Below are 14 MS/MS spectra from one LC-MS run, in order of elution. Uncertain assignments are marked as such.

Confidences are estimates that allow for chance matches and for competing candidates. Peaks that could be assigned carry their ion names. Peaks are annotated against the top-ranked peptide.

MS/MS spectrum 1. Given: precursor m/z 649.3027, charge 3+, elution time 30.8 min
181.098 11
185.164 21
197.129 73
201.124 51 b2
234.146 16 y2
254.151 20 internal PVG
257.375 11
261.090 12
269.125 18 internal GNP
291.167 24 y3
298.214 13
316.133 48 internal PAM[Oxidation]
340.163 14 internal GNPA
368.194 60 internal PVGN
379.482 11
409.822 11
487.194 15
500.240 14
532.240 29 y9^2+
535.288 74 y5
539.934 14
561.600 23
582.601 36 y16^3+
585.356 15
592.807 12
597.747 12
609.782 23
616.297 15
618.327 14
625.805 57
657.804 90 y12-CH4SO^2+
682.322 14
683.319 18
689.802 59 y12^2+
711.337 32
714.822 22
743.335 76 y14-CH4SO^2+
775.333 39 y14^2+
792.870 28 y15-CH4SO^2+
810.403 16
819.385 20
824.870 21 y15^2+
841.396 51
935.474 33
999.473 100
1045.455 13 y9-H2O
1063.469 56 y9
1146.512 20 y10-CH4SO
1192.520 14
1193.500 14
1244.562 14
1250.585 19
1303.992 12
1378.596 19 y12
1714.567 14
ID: VTPVGNPAM[Oxidation]PMHM[Dioxidation]PFGSK
Estimated probability: 0.20
Other contenders: VTPVGNPAM[Oxidation]PM[Dioxidation]HMPFGSK (0.15)

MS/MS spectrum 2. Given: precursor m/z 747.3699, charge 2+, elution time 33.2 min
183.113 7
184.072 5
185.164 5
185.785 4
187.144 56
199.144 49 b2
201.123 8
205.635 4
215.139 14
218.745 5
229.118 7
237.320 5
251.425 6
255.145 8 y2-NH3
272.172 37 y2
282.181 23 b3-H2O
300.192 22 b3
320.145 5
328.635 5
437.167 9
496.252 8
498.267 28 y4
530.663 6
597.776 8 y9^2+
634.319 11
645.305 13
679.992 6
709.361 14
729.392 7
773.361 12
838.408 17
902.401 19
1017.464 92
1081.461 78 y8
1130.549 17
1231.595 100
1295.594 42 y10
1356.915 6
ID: VVTLYEQM[Dioxidation]PEPR
Estimated probability: 0.40

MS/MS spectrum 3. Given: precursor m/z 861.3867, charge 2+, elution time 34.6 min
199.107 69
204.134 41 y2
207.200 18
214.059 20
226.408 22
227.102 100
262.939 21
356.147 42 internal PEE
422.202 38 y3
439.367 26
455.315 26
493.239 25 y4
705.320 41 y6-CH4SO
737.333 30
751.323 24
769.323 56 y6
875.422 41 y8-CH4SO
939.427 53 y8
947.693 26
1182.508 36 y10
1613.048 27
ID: IAPEENEGLM[Oxidation]EAW[Dioxidation]GK
Estimated probability: 0.40

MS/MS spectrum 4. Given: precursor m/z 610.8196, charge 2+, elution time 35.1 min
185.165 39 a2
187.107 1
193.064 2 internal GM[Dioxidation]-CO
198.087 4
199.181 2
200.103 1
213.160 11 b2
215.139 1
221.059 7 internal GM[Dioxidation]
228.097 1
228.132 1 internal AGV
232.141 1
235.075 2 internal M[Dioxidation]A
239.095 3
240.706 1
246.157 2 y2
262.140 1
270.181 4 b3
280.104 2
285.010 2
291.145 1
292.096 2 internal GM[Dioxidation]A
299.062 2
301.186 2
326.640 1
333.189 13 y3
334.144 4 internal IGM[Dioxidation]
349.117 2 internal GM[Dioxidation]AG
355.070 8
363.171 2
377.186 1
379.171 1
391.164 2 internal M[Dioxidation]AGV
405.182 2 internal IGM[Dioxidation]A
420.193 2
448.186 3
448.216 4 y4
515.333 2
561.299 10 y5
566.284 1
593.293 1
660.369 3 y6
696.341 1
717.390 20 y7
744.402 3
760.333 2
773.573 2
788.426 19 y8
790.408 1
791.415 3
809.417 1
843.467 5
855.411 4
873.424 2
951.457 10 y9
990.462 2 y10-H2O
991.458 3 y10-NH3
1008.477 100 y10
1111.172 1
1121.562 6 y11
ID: VIGM[Dioxidation]AGVLDSAR
Estimated probability: 0.90
Bonds covered: 10 of 11
Protein's organism: Chlorobaculum tepidum

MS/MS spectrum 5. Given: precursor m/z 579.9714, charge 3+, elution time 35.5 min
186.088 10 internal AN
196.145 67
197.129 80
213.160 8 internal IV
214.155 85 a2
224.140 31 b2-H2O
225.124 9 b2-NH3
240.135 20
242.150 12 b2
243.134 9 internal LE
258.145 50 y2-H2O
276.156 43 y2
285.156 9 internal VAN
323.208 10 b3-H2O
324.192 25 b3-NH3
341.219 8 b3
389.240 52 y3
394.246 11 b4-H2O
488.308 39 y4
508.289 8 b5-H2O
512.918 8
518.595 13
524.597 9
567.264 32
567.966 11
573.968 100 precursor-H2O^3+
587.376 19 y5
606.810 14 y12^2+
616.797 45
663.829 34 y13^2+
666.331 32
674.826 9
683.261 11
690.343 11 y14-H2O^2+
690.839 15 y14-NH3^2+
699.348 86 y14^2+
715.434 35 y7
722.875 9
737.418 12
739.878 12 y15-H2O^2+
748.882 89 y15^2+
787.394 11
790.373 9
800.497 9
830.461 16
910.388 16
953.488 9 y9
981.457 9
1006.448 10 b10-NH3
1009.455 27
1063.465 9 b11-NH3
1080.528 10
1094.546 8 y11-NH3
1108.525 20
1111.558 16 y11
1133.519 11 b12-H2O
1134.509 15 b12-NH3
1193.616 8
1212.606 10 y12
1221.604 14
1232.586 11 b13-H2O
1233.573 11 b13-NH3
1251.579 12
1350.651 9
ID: QIVANTGTTDGAVVLEK, carrying a sodium ion in place of a proton (+21.982 Da) at an undetermined site
Estimated probability: 0.90
Protein's organism: Chlorobaculum tepidum

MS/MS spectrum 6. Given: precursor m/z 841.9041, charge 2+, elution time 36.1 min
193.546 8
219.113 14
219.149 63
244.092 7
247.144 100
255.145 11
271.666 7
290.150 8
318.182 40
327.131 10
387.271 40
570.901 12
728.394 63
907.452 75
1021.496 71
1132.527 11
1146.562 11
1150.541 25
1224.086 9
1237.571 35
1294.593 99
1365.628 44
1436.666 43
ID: no reliable match

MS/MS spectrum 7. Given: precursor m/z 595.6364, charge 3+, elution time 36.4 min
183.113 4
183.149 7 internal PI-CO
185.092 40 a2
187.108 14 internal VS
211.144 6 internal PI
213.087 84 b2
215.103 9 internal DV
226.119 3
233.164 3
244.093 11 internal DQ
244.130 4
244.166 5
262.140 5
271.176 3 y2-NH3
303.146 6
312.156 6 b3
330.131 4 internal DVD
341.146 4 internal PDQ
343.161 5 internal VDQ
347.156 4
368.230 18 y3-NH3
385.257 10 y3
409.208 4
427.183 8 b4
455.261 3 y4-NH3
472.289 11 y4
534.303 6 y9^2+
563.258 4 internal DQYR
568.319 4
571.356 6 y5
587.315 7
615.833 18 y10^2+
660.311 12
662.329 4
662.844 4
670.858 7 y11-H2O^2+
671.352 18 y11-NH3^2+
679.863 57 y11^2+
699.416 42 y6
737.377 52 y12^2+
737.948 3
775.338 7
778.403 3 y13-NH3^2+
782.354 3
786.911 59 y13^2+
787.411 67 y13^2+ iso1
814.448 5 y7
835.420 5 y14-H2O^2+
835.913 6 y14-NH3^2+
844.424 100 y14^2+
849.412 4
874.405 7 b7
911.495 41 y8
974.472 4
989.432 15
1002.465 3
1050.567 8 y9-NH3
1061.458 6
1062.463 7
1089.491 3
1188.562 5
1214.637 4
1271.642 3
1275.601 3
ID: PDVDQYRPDQVSPIR
Estimated probability: 0.99
Bonds covered: 12 of 14
Protein's organism: Chlorobaculum tepidum

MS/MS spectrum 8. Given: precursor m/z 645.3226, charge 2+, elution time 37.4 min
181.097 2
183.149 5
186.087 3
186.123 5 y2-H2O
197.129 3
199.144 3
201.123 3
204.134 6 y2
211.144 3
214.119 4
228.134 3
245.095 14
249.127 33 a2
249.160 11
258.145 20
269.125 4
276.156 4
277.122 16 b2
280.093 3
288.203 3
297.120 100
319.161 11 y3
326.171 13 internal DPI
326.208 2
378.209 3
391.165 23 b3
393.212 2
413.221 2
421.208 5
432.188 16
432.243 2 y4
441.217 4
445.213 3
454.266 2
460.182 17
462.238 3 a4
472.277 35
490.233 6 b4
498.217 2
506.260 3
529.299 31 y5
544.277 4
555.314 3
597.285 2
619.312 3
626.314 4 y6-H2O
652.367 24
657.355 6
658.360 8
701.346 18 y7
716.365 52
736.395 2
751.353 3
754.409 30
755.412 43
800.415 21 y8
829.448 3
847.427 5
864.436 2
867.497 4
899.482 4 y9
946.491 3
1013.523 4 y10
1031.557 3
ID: M[Dioxidation]LNVVGDPIDGK
Estimated probability: 0.85
Bonds covered: 8 of 11
Protein's organism: Chlorobaculum tepidum

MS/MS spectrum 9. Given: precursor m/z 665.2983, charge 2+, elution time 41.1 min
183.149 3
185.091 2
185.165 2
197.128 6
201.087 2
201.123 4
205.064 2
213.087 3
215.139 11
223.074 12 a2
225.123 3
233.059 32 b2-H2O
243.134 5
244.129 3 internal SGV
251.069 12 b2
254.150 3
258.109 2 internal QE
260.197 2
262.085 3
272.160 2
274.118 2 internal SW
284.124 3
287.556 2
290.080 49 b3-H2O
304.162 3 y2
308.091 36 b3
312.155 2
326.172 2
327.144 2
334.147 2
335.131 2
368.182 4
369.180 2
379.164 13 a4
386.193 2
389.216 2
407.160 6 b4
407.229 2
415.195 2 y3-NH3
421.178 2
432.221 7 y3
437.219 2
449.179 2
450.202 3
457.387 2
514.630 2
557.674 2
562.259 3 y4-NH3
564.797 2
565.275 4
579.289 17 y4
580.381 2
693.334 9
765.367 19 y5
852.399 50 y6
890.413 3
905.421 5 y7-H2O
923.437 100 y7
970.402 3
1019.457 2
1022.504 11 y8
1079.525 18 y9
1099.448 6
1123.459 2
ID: M[Dioxidation]SGVASWFQER
Estimated probability: 0.90
Bonds covered: 8 of 10
Protein's organism: Chlorobaculum tepidum

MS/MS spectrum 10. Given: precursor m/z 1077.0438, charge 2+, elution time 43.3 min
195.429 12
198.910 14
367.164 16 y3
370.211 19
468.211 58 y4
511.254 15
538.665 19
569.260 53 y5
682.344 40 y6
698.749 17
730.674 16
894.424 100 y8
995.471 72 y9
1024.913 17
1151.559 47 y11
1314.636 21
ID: VALGGAQELYGVTPDLTTM[Dioxidation]GK
Estimated probability: 0.35

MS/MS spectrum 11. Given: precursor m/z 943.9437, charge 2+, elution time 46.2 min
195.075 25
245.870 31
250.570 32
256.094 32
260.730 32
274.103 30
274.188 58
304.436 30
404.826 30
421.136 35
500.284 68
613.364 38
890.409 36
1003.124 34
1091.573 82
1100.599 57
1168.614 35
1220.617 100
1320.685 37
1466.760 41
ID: unknown

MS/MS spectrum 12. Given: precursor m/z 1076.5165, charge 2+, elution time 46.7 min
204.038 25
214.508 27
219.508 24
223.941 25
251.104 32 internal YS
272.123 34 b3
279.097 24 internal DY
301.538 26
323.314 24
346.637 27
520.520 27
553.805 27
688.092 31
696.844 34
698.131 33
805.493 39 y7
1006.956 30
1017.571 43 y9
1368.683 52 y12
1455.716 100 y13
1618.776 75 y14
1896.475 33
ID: GVDYVYSTSM[Dioxidation]PDFALVTVR
Estimated probability: 0.40

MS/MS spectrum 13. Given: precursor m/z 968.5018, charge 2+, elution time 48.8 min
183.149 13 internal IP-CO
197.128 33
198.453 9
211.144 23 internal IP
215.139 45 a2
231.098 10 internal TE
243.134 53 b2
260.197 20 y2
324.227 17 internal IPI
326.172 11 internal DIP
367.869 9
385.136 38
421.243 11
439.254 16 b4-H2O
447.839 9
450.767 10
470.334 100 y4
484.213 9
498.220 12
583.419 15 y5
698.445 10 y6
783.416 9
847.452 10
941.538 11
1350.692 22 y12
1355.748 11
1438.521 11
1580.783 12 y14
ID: ELLTEYGFP[Oxidation]GDDIPIIK
Estimated probability: 0.35

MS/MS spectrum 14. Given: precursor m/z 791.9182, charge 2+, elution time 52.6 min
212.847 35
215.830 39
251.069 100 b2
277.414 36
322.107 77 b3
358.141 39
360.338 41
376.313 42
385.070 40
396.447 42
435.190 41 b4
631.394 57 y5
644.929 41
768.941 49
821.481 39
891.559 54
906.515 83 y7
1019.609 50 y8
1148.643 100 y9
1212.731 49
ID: SM[Dioxidation]AIELFQPFVIR
Estimated probability: 0.85
Bonds covered: 6 of 12
Protein's organism: Chlorobaculum tepidum

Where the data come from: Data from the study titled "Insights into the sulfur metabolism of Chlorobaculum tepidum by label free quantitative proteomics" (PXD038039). Taxon: Chlorobaculum tepidum TLS. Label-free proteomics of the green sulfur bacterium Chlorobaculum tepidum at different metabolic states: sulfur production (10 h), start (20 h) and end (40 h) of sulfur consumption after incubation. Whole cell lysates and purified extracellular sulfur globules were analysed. Sample conditions: material: extracellular sulfur globules; time: 20 hours post incubation. Peptides were produced with trypsin as the protease. Fragmentation mode: HCD.